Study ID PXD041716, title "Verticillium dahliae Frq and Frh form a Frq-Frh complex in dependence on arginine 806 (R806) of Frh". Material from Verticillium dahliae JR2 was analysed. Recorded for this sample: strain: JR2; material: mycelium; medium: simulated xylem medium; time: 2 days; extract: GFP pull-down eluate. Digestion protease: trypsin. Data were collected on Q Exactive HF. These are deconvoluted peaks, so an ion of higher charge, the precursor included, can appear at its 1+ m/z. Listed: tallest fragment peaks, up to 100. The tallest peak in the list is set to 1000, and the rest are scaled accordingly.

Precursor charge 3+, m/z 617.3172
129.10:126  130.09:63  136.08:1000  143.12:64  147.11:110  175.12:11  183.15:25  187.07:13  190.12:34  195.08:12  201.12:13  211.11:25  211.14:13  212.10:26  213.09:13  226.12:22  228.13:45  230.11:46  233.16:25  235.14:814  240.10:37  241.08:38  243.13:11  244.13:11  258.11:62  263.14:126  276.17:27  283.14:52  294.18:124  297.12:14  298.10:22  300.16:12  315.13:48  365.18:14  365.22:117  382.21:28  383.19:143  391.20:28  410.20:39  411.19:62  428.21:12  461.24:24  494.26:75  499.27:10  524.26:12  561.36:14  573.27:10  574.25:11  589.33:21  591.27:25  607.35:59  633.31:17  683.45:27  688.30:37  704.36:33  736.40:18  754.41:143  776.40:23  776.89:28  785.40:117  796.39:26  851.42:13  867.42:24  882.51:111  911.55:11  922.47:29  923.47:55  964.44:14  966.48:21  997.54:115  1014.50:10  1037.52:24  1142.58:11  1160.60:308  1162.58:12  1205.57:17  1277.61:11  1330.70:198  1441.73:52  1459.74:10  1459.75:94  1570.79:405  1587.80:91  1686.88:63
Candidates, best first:
1. YVQEGIYDKFLEAFK: 99%
Chemical formula: C89H128N18O25; Calculated mass: 1848.9298 Da; Mass error: -0.0 ppm; Intensity explained: 80%; Bonds covered: 13 of 14; Measured neutral mass: 1848.930 Da; Termini: one end was not made by the enzyme; Order not fixed by the main ion series: G5-I6
Assigned peaks: 147.11 y1; 294.18 y2; 365.22 y3; 494.26 y4; 607.35 y5; 754.41 y6; 882.51 y7; 997.54 y8; 499.27 y8++; 1160.60 y9; 1330.70 y11; 1459.75 y12; 1587.80 y13; 1686.88 y14; 263.14 b2; 391.20 b3; 129.10 y1-H2O; 130.09 y1-NH3; 276.17 y2-H2O; 589.33 y5-H2O; 736.40 y6-H2O; 1142.58 y9-H2O; 1441.73 y12-H2O; 1570.79 y13-NH3; 785.40 y13-H2O++; 235.14 a2; 187.07 int. EG; 228.13 int. VQ; 230.11 int. QE-CO; 240.10 int. QE-H2O; 243.13 int. LE; 244.13 int. DK; 258.11 int. QE; 297.12 int. QEG-H2O; 300.16 int. EGI; 315.13 int. QEG; 428.21 int. QEGI; 461.24 int. FLEA; 136.08 immonium Y